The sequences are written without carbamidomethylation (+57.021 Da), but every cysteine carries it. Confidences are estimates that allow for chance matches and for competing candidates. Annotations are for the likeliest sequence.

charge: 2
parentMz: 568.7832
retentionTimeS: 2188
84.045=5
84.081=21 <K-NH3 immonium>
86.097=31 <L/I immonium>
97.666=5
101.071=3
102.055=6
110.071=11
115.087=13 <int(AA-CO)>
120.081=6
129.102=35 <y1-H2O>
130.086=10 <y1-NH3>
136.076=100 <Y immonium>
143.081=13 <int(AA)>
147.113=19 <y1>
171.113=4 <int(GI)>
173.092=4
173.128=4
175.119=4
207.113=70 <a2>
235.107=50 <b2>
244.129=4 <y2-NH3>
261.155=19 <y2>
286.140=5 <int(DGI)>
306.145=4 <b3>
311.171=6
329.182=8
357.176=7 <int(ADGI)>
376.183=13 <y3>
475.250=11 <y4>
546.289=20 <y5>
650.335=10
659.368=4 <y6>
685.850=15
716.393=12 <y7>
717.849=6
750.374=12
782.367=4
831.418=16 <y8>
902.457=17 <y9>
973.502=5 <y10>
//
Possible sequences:
- YAADGIAVDNK [confident, 99%]
Monoisotopic mass: 1135.5510 Da; Mass error: +0.8 ppm; Backbone bonds with an ion: 10 of 10

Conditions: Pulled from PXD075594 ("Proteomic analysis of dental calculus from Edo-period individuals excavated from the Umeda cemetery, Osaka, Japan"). Experimental condition: organism: Homo sapiens; material: dental calculus (archaeological). The proteins underwent trypsin digestion. Instrument = Q Exactive Plus; fragmentation = HCD.